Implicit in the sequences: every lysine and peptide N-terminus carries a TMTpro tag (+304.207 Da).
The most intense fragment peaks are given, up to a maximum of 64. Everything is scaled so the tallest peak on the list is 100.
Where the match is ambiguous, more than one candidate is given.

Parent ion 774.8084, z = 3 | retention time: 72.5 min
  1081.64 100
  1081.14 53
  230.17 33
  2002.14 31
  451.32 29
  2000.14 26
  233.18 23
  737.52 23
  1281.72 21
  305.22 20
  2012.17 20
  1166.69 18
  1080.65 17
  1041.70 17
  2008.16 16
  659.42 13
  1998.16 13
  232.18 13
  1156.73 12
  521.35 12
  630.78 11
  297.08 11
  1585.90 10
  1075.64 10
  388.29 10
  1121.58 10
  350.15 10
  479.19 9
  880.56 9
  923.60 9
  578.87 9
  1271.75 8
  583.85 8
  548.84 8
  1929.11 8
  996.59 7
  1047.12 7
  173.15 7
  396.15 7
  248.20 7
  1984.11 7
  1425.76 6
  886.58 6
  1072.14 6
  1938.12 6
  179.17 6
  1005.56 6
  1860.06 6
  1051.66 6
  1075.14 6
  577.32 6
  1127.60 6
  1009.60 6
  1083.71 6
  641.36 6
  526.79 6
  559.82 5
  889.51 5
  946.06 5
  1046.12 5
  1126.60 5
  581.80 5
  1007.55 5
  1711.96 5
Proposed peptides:
* KWQDDTGKK (confidence 0.99)
Monoisotopic mass: 2321.3850 Da
Error: +7.9 ppm
Share of listed intensity explained: 25%
Backbone bonds with an ion: 6 of 8
Protein match: Large ribosomal subunit protein uL3 (Rpl3, P27659)
Position in protein: 136-144
Measured neutral mass: 2321.403 Da
Fragment assignments: 451.32 (y1); 737.52 (b1); 1281.72 (b5); 305.22 (tag ion); 1166.69 (b4); 1041.70 (y4); 1156.73 (y5); 521.35 (y4 2+); 1585.90 (y8); 923.60 (b2); 578.87 (y5 2+); 1271.75 (y6); 583.85 (b4 2+); 1051.66 (b3); 641.36 (b5 2+)

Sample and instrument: Sample organism: Mus musculus. Sample conditions: run type: fraction series; material: hippocampus; fraction: 14. The peptides come from proteins digested with trypsin. How were the spectra acquired? On Orbitrap Exploris 480, using HCD.